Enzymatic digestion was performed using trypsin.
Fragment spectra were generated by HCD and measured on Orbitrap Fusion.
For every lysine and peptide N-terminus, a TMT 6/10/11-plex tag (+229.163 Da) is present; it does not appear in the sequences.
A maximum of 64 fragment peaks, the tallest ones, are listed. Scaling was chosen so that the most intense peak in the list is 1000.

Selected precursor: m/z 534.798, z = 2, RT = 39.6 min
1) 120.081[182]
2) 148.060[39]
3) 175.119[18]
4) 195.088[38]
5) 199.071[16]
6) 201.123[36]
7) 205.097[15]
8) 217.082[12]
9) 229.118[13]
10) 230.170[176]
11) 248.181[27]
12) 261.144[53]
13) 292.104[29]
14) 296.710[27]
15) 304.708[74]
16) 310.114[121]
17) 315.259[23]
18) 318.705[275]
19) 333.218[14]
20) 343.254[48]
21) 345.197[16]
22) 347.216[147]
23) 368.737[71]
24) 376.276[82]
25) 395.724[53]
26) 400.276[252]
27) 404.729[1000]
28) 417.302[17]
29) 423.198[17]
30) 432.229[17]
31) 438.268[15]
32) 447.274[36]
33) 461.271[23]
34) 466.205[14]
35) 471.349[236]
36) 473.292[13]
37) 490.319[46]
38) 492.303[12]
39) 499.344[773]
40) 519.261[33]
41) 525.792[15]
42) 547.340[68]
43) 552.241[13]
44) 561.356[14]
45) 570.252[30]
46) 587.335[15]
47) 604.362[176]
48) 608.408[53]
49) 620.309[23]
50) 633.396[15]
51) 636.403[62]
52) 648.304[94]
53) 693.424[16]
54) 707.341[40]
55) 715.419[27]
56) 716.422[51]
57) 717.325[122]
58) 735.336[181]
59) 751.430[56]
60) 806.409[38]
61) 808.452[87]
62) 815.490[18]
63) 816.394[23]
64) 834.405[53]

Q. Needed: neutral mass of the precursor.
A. First m/z − 1.00728, then × 2: 1067.581 Da.

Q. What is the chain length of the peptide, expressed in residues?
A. It contains 8 residues.

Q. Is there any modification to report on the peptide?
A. No.

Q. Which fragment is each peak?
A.
148.060	y1 +E
261.144	y2 +L
570.252	y5 +HGD
343.254	b1 +L
400.276	b2 +G
499.344	b3 +V
636.403	b4 +H
318.705	b4^2
693.424	b5 +G
347.216	b5^2
808.452	b6 +D
404.729	b6^2
461.271	b7^2 +L
552.241	y5-H2O
395.724	b6-H2O^2
315.259	a1
471.349	a3
608.408	a4
525.792	p-H2O^2
195.088	internal HG
201.123	internal DL-CO
229.118	internal DL
310.114	internal HGD
423.198	internal HGDL
230.170	tag ion

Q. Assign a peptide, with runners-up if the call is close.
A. LGVHGDLE
Match confidence: confident
Not ruled out: none close

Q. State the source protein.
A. GH08457p (Dmel\CG9628, Q9VUF9), residues 168 to 175.

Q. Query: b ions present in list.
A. b1, b2, b3, b4, b5, b6 and b7.